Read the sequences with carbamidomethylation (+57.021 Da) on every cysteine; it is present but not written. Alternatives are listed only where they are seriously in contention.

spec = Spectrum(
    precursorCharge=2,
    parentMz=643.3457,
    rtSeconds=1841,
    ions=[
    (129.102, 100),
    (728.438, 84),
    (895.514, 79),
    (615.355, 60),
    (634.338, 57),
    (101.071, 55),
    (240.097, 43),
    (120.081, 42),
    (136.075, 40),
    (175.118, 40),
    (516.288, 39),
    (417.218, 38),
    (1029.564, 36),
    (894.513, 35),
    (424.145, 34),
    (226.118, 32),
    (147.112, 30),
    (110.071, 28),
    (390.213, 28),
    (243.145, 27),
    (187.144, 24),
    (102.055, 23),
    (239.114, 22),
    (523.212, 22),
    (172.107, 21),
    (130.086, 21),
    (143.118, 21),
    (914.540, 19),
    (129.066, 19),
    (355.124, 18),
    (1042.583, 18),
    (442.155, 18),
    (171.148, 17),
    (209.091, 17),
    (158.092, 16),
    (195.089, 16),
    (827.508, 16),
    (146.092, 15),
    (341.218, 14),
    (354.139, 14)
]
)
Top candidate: QQDSVIVVGAGGR
Certainty: 99%
PTMs: none
Elemental formula: C53H92N18O19
Error: -1.4 ppm
Matched intensity: 46%
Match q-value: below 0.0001
Source protein: Phosphoribosylformylglycinamidine cyclo-ligase (PHATRDRAFT_47067, B7G2B9)
Residues: 259-271
Precursor neutral mass: 1284.677 Da
Order not shown by the fragments: G9-G12
Explained peaks: 728.44 -> y8; 615.36 -> y7; 634.34 -> p-H2O^2; 101.07 -> a1; 240.10 -> b2-NH3; 175.12 -> y1; 516.29 -> y6; 417.22 -> y5; 1029.56 -> y11; 239.11 -> b2-H2O; 914.54 -> y10; 129.07 -> int. GA; 355.12 -> b3-NH3; 442.16 -> b4-NH3; 158.09 -> y1-NH3; 827.51 -> y9; 354.14 -> b3-H2O

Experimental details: The sample was prepared from Phaeodactylum tricornutum. Sample details: material: cells. Protease used: trypsin. The instrument used was Q Exactive Plus.